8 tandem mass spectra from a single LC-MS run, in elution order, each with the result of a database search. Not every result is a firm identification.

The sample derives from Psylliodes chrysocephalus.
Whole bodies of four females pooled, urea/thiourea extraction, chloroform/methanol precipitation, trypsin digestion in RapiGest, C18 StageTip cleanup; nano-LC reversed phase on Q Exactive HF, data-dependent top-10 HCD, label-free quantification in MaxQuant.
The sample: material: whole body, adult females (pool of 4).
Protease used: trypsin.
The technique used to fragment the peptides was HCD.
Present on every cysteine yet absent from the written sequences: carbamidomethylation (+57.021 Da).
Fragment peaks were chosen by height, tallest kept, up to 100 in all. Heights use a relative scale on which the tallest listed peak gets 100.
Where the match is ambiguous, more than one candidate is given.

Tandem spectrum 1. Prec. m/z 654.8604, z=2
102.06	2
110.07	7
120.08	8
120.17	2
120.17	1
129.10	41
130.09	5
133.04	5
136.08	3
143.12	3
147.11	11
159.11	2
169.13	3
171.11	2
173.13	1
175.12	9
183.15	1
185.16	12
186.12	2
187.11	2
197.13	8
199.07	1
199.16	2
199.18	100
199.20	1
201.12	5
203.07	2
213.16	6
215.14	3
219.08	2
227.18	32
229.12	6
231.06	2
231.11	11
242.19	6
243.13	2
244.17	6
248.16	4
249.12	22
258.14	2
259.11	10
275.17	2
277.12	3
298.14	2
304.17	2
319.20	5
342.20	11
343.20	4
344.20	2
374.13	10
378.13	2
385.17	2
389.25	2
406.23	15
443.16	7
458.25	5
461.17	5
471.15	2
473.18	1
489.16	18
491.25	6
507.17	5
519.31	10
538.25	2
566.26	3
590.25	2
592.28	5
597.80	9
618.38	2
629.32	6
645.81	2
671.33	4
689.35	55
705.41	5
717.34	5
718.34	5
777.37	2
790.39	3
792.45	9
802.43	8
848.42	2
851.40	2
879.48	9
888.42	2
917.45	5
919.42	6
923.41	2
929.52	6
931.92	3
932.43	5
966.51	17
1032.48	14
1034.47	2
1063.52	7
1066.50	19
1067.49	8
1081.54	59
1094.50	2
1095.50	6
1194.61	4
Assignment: LIDSSSSVISATK isolated at M+1 (99%)
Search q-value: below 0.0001; Precursor neutral mass: 1307.706 Da (M+1 peak)
Fragment ions: 129.10 -> y1-H2O, 130.09 -> y1-NH3, 147.11 -> y1, 199.18 -> a2, 227.18 -> b2, 248.16 -> y2, 319.20 -> y3, 342.20 -> b3, 406.23 -> y4, 519.31 -> y5, 618.38 -> y6, 705.41 -> y7, 792.45 -> y8, 879.48 -> y9, 966.51 -> y10, 1063.52 -> y11-H2O, 1081.54 -> y11, 1194.61 -> y12

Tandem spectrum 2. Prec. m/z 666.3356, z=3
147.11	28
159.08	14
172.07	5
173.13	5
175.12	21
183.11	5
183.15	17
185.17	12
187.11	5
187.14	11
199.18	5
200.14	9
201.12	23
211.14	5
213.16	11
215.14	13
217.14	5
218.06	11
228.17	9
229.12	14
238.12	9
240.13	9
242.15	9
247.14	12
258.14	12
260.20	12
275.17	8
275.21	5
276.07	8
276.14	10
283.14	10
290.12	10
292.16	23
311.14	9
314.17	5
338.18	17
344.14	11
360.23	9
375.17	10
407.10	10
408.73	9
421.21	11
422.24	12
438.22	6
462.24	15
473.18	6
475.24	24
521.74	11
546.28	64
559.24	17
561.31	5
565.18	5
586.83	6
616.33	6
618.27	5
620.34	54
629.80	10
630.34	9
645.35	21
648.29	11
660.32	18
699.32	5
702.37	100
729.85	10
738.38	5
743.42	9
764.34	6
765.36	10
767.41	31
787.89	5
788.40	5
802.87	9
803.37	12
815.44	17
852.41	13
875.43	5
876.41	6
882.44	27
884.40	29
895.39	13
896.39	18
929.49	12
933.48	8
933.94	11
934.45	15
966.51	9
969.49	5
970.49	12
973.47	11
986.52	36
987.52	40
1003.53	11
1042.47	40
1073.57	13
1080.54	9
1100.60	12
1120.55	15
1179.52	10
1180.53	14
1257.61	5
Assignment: KVYFAEHFDDLAHFQK isolated at M+2 (99%)
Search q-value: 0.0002; Precursor neutral mass: 1995.985 Da (M+2 peak)
Fragment ions: 147.11 -> y1, 211.14 -> b2-NH3, 228.17 -> b2, 258.14 -> y2-NH3, 275.17 -> y2, 421.21 -> y7-NH3++, 422.24 -> y3, 438.22 -> b7++, 618.27 -> b10-NH3++, 630.34 -> y5, 738.38 -> b6, 743.42 -> y6, 802.87 -> y13++, 803.37 -> y13++ isotope, 852.41 -> b14-NH3++, 875.43 -> b7, 884.40 -> y14++, 933.94 -> y15++, 934.45 -> y15++ isotope, 973.47 -> y8, 1120.55 -> y9, 1257.61 -> y10

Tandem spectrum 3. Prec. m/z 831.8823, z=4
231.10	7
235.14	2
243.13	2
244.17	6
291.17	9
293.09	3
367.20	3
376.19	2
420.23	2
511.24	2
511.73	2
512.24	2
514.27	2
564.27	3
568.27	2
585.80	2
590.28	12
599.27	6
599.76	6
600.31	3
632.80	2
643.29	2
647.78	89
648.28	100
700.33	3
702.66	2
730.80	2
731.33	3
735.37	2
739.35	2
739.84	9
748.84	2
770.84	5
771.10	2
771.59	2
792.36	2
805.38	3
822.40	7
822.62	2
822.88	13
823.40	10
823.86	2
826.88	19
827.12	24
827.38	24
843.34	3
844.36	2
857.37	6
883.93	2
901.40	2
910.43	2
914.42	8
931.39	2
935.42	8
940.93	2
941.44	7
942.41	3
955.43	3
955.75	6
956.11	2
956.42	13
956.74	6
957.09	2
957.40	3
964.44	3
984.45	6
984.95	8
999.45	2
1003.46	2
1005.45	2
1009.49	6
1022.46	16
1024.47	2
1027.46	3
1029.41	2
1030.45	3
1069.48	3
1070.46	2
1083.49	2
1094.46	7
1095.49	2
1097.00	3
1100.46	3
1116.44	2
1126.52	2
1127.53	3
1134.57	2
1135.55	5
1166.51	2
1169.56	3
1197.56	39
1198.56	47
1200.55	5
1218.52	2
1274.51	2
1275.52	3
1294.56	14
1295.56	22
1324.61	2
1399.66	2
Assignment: ELSKYEYSMSHSDGVITMEISGCKPSDSGK isolated at M+2 (99%)
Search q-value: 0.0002; Precursor neutral mass: 3323.500 Da (M+2 peak)
Fragment ions: 243.13 -> b2, 291.17 -> y3, 511.73 -> y10++, 568.27 -> y11++, 590.28 -> y6, 632.80 -> y12++, 643.29 -> b17+++, 731.33 -> y21+++, 739.84 -> y14-H2O++, 748.84 -> y14++, 805.38 -> y15++, 826.88 -> precursor-H2O++++, 827.12 -> precursor-NH3++++, 827.38 -> precursor-NH3++++ isotope, 857.37 -> b15++, 901.40 -> y25+++, 935.42 -> y9, 940.93 -> y18++, 955.43 -> b17-H2O++, 955.75 -> y26+++, 964.44 -> b17++, 984.45 -> y19++, 984.95 -> y19++ isotope, 1005.45 -> y10-NH3, 1022.46 -> y10, 1027.46 -> y28+++, 1094.46 -> b19++, 1135.55 -> y11, 1218.52 -> b10, 1294.56 -> b23-NH3++

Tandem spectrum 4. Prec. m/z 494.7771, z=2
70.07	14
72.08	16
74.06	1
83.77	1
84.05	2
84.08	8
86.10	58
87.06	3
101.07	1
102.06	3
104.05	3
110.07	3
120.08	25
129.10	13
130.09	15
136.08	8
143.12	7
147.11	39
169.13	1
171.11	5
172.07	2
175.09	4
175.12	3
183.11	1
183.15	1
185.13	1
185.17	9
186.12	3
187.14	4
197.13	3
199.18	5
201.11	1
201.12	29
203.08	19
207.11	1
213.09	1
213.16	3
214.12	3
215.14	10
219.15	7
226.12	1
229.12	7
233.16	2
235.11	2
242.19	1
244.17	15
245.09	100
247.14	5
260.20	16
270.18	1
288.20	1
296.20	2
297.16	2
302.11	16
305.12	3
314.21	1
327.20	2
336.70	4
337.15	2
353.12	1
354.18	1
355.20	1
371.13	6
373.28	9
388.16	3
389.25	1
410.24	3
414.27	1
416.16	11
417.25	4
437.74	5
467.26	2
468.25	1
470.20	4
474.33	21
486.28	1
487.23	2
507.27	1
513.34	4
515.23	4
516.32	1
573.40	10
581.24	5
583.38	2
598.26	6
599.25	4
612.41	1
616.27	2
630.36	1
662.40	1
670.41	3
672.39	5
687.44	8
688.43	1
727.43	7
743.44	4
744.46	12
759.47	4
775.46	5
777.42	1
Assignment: FN[-17.0265]GNVTLIK (75%) or anything else (25%)
Precursor neutral mass: 987.540 Da
Fragment ions: 72.08 -> imm. V, 74.06 -> imm. T, 84.08 -> imm. K-NH3, 86.10 -> imm. L/I, 87.06 -> imm. N, 120.08 -> imm. F, 129.10 -> y1-H2O, 130.09 -> y1-NH3, 147.11 -> y1, 172.07 -> int GN, 183.11 -> int VT-H2O, 186.12 -> int NV-CO, 187.14 -> int TL-CO, 197.13 -> int TL-H2O, 201.12 -> int VT, 214.12 -> int NV, 215.14 -> int TL, 242.19 -> y2-H2O, 245.09 -> b2, 260.20 -> y2, 296.20 -> int VTL-H2O, 302.11 -> b3, 314.21 -> int VTL, 373.28 -> y3, 388.16 -> a4, 416.16 -> b4, 474.33 -> y4, 487.23 -> a5, 515.23 -> b5, 573.40 -> y5, 598.26 -> b6-H2O, 599.25 -> b6-NH3, 616.27 -> b6, 670.41 -> y6-NH3, 687.44 -> y6, 727.43 -> y7-NH3, 744.46 -> y7

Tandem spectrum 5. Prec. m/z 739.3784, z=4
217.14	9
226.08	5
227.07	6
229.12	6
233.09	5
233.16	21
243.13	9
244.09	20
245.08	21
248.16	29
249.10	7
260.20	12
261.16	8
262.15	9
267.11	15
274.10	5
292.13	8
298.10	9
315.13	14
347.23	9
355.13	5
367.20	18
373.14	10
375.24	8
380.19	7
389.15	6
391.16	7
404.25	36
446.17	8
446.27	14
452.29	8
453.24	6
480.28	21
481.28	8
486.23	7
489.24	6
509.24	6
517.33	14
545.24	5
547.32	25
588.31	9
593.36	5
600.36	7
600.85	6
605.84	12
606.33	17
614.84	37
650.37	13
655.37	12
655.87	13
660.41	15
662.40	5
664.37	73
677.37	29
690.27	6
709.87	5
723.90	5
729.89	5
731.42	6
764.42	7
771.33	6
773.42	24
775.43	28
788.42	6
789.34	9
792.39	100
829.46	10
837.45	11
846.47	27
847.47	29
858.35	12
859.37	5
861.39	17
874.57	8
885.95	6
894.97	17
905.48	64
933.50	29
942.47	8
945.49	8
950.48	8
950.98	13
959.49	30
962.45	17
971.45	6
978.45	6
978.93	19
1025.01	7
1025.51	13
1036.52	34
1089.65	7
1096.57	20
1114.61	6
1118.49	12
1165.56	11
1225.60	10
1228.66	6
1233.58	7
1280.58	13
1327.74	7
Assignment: EHLEKPIPVANVFAQDEMIDCIGVTK isolated at M+1 (99%)
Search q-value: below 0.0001; Precursor neutral mass: 2953.484 Da (M+1 peak)
Fragment ions: 227.07 -> int DE-H2O, 229.12 -> int ID, 243.13 -> int LE, 244.09 -> int QD, 245.08 -> int DE, 248.16 -> y2, 249.10 -> b2-H2O, 267.11 -> b2, 315.13 -> int AQD, 347.23 -> y3, 355.13 -> int QDE-H2O, 373.14 -> int QDE, 380.19 -> b3, 389.15 -> int IDC, 404.25 -> y4, 446.17 -> int DCIG, 453.24 -> y8++, 481.28 -> int PVANV, 509.24 -> b4, 517.33 -> y5, 605.84 -> b11-H2O++, 606.33 -> b11-NH3++, 614.84 -> b11++, 655.37 -> b12-H2O++, 655.87 -> b12-NH3++, 664.37 -> b12++, 677.37 -> y6, 764.42 -> b14-H2O++, 773.42 -> b14++, 792.39 -> y7, 829.46 -> b7-H2O, 837.45 -> b15++, 847.47 -> b7, 894.97 -> b16++, 905.48 -> y8, 950.48 -> b17-H2O++, 950.98 -> b17-NH3++, 959.49 -> b17++, 1025.01 -> b18++, 1025.51 -> b18++ isotope, 1036.52 -> y9, 1165.56 -> y10, 1228.66 -> b11, 1280.58 -> y11, 1327.74 -> b12

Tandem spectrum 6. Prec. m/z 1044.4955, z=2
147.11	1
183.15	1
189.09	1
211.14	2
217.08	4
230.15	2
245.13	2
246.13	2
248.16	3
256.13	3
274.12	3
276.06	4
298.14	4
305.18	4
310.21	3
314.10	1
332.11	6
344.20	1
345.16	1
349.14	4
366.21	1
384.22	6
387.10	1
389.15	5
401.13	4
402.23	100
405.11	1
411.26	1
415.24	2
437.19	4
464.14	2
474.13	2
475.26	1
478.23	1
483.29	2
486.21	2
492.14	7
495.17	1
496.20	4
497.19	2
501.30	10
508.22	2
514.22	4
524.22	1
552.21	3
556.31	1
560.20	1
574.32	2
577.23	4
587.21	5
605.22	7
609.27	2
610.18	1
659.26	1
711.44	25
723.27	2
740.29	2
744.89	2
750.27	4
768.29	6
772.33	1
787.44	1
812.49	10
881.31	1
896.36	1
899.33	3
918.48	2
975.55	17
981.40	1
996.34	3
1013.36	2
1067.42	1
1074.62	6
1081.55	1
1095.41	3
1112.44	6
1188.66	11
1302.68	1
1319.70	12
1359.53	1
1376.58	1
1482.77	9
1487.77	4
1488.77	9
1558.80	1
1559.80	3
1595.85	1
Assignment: SEDCLYMNVYTPIVPGTK isolated at M+1 (99%)
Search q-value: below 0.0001; Precursor neutral mass: 2086.976 Da (M+1 peak)
Fragment ions: 147.11 -> y1, 183.15 -> int PI-CO, 189.09 -> a2, 211.14 -> int PI, 217.08 -> b2, 230.15 -> y2-H2O, 248.16 -> y2, 256.13 -> int PGT, 276.06 -> int DC, 305.18 -> y3, 310.21 -> int PIV, 314.10 -> b3-H2O, 332.11 -> b3, 345.16 -> int MNV, 384.22 -> y4-H2O, 387.10 -> int EDC-H2O, 389.15 -> int DCL, 402.23 -> y4, 405.11 -> int EDC, 411.26 -> int TPIV, 437.19 -> int CLY, 464.14 -> a4, 474.13 -> b4-H2O, 475.26 -> int YTPI, 483.29 -> y5-H2O, 492.14 -> b4, 501.30 -> y5, 508.22 -> int YMNV, 552.21 -> int DCLY, 577.23 -> a5, 587.21 -> b5-H2O, 605.22 -> b5, 711.44 -> y7, 740.29 -> a6, 750.27 -> b6-H2O, 768.29 -> b6, 812.49 -> y8, 899.33 -> b7, 975.55 -> y9, 996.34 -> b8-NH3, 1013.36 -> b8, 1074.62 -> y10, 1095.41 -> b9-NH3, 1112.44 -> b9, 1188.66 -> y11, 1302.68 -> y12-NH3, 1319.70 -> y12, 1359.53 -> b11-NH3, 1482.77 -> y13, 1595.85 -> y14

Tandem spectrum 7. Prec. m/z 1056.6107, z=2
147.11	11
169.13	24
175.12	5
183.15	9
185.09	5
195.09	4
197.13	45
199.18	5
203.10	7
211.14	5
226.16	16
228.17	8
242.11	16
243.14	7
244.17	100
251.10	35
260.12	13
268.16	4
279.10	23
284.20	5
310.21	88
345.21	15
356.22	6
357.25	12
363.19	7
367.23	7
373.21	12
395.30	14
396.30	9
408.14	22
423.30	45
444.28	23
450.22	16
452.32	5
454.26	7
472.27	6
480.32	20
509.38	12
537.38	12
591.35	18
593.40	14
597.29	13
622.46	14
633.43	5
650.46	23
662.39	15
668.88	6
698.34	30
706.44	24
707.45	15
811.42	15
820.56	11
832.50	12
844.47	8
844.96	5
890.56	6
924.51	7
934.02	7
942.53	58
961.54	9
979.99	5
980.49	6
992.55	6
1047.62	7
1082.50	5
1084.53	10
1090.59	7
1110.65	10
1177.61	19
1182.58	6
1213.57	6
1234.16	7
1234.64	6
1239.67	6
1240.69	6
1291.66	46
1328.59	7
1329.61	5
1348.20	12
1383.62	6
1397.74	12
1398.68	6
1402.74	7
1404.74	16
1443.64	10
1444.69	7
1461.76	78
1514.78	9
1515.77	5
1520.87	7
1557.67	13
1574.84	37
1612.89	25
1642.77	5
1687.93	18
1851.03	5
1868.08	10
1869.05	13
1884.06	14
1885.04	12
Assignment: KVPVLIGINSEEGLAFSLPK isolated at M+1 (99%)
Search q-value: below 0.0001; Precursor neutral mass: 2111.207 Da (M+1 peak)
Fragment ions: 147.11 -> y1, 169.13 -> int VP-CO, 197.13 -> int VP, 211.14 -> b2-NH3, 226.16 -> y2-H2O, 228.17 -> b2, 244.17 -> y2, 284.20 -> int LIG, 310.21 -> int PVL, 357.25 -> y3, 423.30 -> int PVLI, 444.28 -> y4, 480.32 -> int PVLIG, 509.38 -> a5, 537.38 -> b5, 591.35 -> y5, 593.40 -> int PVLIGI, 622.46 -> a6, 633.43 -> b6-NH3, 650.46 -> b6, 662.39 -> y6, 668.88 -> b13++, 820.56 -> b8, 832.50 -> y8, 844.47 -> y16++, 934.02 -> y18-NH3++, 942.53 -> y18++, 961.54 -> y9, 1090.59 -> y10, 1177.61 -> y11, 1291.66 -> y12, 1404.74 -> y13, 1461.76 -> y14, 1520.87 -> b15, 1574.84 -> y15, 1687.93 -> y16, 1851.03 -> b18-NH3, 1868.08 -> b18, 1884.06 -> y18

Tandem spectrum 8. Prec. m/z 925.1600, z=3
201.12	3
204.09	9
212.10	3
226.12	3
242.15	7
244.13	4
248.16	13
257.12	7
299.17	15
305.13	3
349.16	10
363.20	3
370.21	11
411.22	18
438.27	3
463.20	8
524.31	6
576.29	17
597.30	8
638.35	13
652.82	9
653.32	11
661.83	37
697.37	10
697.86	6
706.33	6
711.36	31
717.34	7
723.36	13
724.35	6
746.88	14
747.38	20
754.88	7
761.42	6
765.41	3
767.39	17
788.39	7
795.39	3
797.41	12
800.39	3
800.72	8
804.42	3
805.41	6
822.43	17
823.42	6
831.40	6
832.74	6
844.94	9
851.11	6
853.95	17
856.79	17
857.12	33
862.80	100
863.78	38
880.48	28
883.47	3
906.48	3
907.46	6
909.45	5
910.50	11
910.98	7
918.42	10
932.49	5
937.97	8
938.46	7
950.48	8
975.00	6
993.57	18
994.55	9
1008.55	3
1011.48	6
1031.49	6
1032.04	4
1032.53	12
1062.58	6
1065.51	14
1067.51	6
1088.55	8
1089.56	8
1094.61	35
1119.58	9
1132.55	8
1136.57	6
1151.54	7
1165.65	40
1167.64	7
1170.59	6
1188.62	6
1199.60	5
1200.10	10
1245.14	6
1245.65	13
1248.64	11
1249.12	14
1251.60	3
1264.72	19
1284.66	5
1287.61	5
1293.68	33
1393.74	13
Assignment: SVPGGHNLFVQDKEVATLIENLYTK isolated at M+1 (99%)
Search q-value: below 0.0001; Precursor neutral mass: 2772.458 Da (M+1 peak)
Fragment ions: 212.10 -> int PGG, 248.16 -> y2, 349.16 -> int PGGH, 411.22 -> y3, 463.20 -> int PGGHN, 524.31 -> y4, 576.29 -> int PGGHNL, 638.35 -> y5, 754.88 -> b14++, 761.42 -> y13++, 767.39 -> y6, 804.42 -> b15++, 831.40 -> b16-NH3++, 880.48 -> y7, 909.45 -> b9, 932.49 -> y16++, 993.57 -> y8, 994.55 -> b19-H2O++, 1062.58 -> y18++, 1094.61 -> y9, 1119.58 -> b11-NH3, 1136.57 -> b11, 1165.65 -> y10, 1245.14 -> y22++, 1245.65 -> y22++ isotope, 1251.60 -> b12, 1264.72 -> y11, 1284.66 -> y23-H2O++, 1293.68 -> y23++, 1393.74 -> y12